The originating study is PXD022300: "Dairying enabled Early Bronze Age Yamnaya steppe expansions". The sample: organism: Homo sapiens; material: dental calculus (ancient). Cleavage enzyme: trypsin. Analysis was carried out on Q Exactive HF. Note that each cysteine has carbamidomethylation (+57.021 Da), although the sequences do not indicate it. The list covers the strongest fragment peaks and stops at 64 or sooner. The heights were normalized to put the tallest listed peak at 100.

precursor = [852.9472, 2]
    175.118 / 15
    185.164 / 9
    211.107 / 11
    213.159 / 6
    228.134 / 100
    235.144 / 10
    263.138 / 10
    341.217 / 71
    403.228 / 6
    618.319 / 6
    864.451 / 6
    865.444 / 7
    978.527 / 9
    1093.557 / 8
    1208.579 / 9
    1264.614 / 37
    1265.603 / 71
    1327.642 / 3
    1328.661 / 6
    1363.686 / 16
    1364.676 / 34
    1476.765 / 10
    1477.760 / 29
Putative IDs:
#1 VQLVGDDLFVTN[Deamidated]VER (confidence 70%)
Measured neutral mass: 1703.880 Da
Assignments: {"y_1": 175.118, "internal-LV-CO": 185.164, "b_2-NH3": 211.107, "internal-LV": 213.159, "b_2": 228.134, "b_3": 341.217, "y_3": 403.228, "y_7": 865.444, "y_8": 978.527, "y_9": 1093.557, "y_10": 1208.579, "y_11": 1265.603, "y_12": 1364.676, "y_13": 1477.760}